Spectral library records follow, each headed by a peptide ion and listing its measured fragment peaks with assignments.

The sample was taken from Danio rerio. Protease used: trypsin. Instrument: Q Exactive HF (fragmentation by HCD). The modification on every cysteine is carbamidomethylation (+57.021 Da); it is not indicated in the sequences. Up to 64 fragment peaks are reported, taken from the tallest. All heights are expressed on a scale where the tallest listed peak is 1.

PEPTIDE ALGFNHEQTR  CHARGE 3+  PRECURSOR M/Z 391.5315
```
{110.0719, 0.29} (H immonium)
{112.0878, 0.06} (R-17 immonium)
{120.0814, 0.59} (F immonium)
{129.1026, 0.55}
{130.0865, 0.34}
{136.0760, 0.19}
{143.0819, 0.11}
{143.1176, 0.06}
{146.0595, 0.07}
{147.1132, 0.85}
{149.0238, 0.52}
{155.0814, 0.15}
{157.1340, 0.73} (a2)
{158.0594, 0.05}
{158.0925, 0.06} (y1-17)
{159.1128, 0.07}
{171.1119, 0.05}
{173.0565, 0.06}
{173.1296, 0.10}
{175.1199, 0.34} (y1)
{177.1026, 0.28}
{183.1500, 0.05}
{185.1284, 0.13} (b2)
{185.1648, 0.13}
{201.1226, 0.06}
{205.0964, 0.09}
{207.1138, 0.11}
{217.1348, 0.25}
{226.1554, 0.17}
{231.1124, 0.08}
{232.1097, 0.06}
{244.1661, 1.00}
{245.1292, 0.44}
{252.1093, 0.07}
{270.1694, 0.09}
{274.1875, 0.13}
{280.1095, 0.09}
{301.4207, 0.05}
{327.6947, 0.06}
{329.1916, 0.06}
{335.6687, 0.20} (y5^2+)
{359.6921, 0.08}
{367.1589, 0.07}
{373.2233, 0.16}
{375.1729, 0.08}
{375.6633, 0.13}
{384.1776, 0.07} (y6-17^2+)
{404.2251, 0.11} (y3)
{428.2076, 0.07}
{466.2278, 0.09} (y7^2+)
{476.2478, 0.07}
{486.2208, 0.28} (y8-17^2+)
{494.7354, 0.67} (y8^2+)
{520.2704, 0.09}
{533.2657, 0.28} (y4)
{539.3286, 0.13}
{548.2460, 0.07}
{551.2709, 0.07} (y9^2+)
{569.2738, 0.07}
{585.2374, 0.05}
{645.3267, 0.07}
{668.2761, 0.05}
{670.3301, 0.23} (y5)
{784.3694, 0.21} (y6)
```
How sure: 99%

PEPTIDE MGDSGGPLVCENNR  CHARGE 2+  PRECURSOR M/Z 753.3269
```
{116.9075, 0.06}
{120.0819, 0.19}
{129.1026, 0.13}
{130.0870, 0.07}
{133.0607, 0.22}
{138.2448, 0.06}
{143.6900, 0.07}
{147.1133, 0.08}
{155.0825, 0.07}
{164.7092, 0.06}
{175.1193, 0.09} (y1)
{178.3807, 0.06}
{193.9111, 0.08}
{213.6094, 0.38}
{230.3470, 0.06}
{247.1049, 0.10}
{267.1491, 0.75}
{276.2346, 0.06}
{280.1301, 0.23}
{295.1445, 1.00}
{301.4374, 0.09}
{340.8503, 0.07}
{383.5746, 0.07}
{403.2027, 0.11} (y3)
{409.1810, 0.10}
{427.1988, 0.49}
{507.5218, 0.06}
{563.2352, 0.07}
{692.2771, 0.59} (y5)
{736.3329, 0.07}
{791.3472, 0.21} (y6)
{894.4684, 0.07}
{904.4345, 0.07} (y7)
{1001.4777, 0.30} (y8)
{1058.5062, 0.17} (y9)
{1115.5331, 0.29} (y10)
```
How sure: 99%